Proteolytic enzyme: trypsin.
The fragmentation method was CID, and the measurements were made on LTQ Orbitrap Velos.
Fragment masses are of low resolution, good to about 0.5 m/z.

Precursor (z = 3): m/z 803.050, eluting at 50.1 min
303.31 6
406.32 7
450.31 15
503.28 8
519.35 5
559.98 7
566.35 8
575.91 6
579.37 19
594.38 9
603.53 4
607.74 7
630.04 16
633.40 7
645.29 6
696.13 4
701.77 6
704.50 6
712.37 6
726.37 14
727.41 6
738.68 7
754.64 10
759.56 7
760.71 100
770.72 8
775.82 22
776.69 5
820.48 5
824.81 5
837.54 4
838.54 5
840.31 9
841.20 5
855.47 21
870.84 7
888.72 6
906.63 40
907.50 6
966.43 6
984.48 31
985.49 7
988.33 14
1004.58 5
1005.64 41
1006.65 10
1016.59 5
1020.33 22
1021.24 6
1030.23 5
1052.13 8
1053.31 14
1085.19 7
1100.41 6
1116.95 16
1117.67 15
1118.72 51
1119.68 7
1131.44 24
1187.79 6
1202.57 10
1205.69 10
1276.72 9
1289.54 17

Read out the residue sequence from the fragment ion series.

With a charge of 3+, the precursor at m/z 803.050 amounts to 2406.128 Da as a neutral molecule.

y ions in order from the C-terminus, measured from water plus a proton (19.018):
y2 303.31: +284.29 = possibly F + H, or H + M(+15.99), or Q + R (order not shown)
y3 450.31: +147.00 = F
y4 579.37: +129.06 = E
y5 726.37: +147.00 = maybe F, or M(+15.99)
y6 855.47: +129.10 = E
y7 984.48: +129.01 = E
y8 1131.44: +146.96 = maybe F, or M(+15.99)
y9 1202.57: +71.13 = A
y10 1289.54: +86.97 = S
Delta (MH+ - last y): 1117.60 = a gap that this step does not resolve

Stepping through the b ions from the N-terminus, beginning from a proton (1.007):
b1 406.32: +405.31 = T with the terminal +304.21
b2 519.35: +113.03 = L/I
b3 633.40: +114.05 = N
b4 704.50: +71.10 = A
b6 906.63: +202.13 = possibly A + M, or D + S, or T + T (order not shown)
b7 1005.64: +99.01 = V
b8 1118.72: +113.08 = L/I
b9 1205.69: +86.97 = S
b10 1276.72: +71.03 = A

Result: (itraq8)-TLNA[202.13 Da]VLSA[146.96 Da]EE[147.00 Da]EF[284.29 Da], incomplete where a mass is shown. L = Leu or Ile.

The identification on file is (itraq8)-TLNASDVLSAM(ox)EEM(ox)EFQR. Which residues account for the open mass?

SD weighs 202.059, for the gap of 202.13.
M(ox) weighs 147.035, for the gap of 146.96.
M(ox) weighs 147.035, for the gap of 147.00.
QR weighs 284.160, for the gap of 284.29.
Calculated mass 2406.135 Da; observed 2406.128 Da.

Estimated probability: 0.99
Marked peaks: y2 at 303.31, b1 at 406.32, y3 at 450.31, b2 at 519.35, y8²⁺ at 566.35, y4 at 579.37, b9-H2O²⁺ at 594.38, b9²⁺ at 603.53, b10-H2O²⁺ at 630.04, b3 at 633.40, y10²⁺ at 645.29, y11²⁺ at 701.77, b4 at 704.50, b11²⁺ at 712.37, y5 at 726.37, y5 iso1 at 727.41, y6 at 855.47, b6 at 906.63, b6 iso1 at 907.50, y7-H2O at 966.43, y7 at 984.48, y7 iso1 at 985.49, b7 at 1005.64, b7 iso1 at 1006.65, b16²⁺ at 1053.31, b17²⁺ at 1116.95, b8 at 1118.72, b8 iso1 at 1119.68, y8 at 1131.44, b9-H2O at 1187.79, y9 at 1202.57, b9 at 1205.69, b10 at 1276.72, y10 at 1289.54